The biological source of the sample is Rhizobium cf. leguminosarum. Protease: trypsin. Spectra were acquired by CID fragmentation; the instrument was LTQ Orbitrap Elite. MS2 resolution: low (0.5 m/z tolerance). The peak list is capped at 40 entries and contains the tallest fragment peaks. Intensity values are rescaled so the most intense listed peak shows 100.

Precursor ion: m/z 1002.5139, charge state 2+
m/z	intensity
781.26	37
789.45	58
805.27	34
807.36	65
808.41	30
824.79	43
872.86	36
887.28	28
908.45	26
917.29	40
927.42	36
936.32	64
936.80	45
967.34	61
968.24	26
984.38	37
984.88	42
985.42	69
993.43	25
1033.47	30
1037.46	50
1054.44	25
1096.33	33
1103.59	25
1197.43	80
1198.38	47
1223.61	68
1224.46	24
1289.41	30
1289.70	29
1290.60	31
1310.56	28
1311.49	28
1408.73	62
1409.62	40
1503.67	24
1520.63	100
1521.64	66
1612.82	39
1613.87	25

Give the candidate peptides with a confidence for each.
ELLKPLLTEGEGQGFC(cam)VN
Chance of being right: 90%

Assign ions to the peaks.
781.26  y7
789.45  b7-H2O
807.36  b7 or b15++
824.79  y15++
908.45  b8
967.34  y9
968.24  y9 isotope
993.43  prec-H2O++
1037.46  b9
1096.33  y10
1197.43  y11
1198.38  y11 isotope
1223.61  b11
1224.46  b11 isotope
1310.56  y12
1311.49  y12 isotope
1408.73  b13
1409.62  b13 isotope
1503.67  y14-NH3
1520.63  y14
1521.64  y14 isotope
1612.82  b15
1613.87  b15 isotope

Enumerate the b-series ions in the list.
b8, b9, b11, b13 and b15.

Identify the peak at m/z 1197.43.
m/z 1197.43 is identified as y11, representing the last 11 residues (TEGEGQGFCVN), charge 1+.

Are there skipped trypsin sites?
Count: 0.